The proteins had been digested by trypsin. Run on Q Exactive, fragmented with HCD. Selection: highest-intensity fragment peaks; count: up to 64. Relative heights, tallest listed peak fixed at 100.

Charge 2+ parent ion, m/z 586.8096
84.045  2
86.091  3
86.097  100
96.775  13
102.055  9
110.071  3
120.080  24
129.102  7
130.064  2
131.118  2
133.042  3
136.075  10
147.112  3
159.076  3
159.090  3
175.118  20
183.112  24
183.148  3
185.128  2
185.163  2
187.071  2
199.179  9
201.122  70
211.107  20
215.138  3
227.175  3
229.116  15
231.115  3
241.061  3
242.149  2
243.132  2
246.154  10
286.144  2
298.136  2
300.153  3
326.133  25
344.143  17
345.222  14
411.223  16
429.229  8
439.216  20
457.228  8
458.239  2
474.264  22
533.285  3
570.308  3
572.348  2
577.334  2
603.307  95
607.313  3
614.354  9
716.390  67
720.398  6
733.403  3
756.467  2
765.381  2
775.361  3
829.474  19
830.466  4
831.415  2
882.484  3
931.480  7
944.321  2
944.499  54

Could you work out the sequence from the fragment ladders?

A neutral mass of 1171.605 Da follows from the precursor at m/z 586.8096 with charge 2+.

The y-ion series, read from the C-terminus, with a start of 19.018 (water plus a proton):
y1 175.118: +156.100 = R
y2 246.154: +71.036 = A
y3 345.222: +99.068 = V
y4 474.264: +129.042 = E
y5 603.307: +129.043 = E
y6 716.390: +113.083 = L/I
y7 829.474: +113.084 = L/I
y8 944.499: +115.025 = D
The whole peptide (MH+) lies 228.11 above the last y ion, matching a gap that could be D + L/I, or E + V, or M + P

The b series goes from the N-terminus, and its starting value is a proton (1.007):
b2 229.116: +228.109 = a gap that could be D + L/I, or E + V, or M + P
b3 344.143: +115.027 = D
b4 457.228: +113.085 = L/I
b5 570.308: +113.080 = L/I

These singly charged ions give only part of the sequence: {228.109}DLLEEVAR. Any L could be I.

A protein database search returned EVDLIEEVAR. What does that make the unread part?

EV accounts for the 228.109 gap (calc. 228.111).
Its calculated mass is 1171.608 Da, and the precursor gives 1171.605.

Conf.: 99%
Peak labels:
| m/z | ion |
|---|---|
| 175.118 | y1 |
| 246.154 | y2 |
| 345.222 | y3 |
| 474.264 | y4 |
| 603.307 | y5 |
| 716.390 | y6 |
| 829.474 | y7 |
| 944.499 | y8 |
| 229.116 | b2 |
| 344.143 | b3 |
| 457.228 | b4 |
| 570.308 | b5 |
| 211.107 | b2-H2O |
| 326.133 | b3-H2O |
| 439.216 | b4-H2O |
| 102.055 | a1 |
| 201.122 | a2 |
| 429.229 | a4 |
| 199.179 | LI-CO internal |
| 215.138 | IE-CO internal |
| 227.175 | LI internal |
| 243.132 | IE internal |
| 300.153 | EVA internal |
| 84.045 | immonium E-H2O |
| 86.097 | immonium L/I |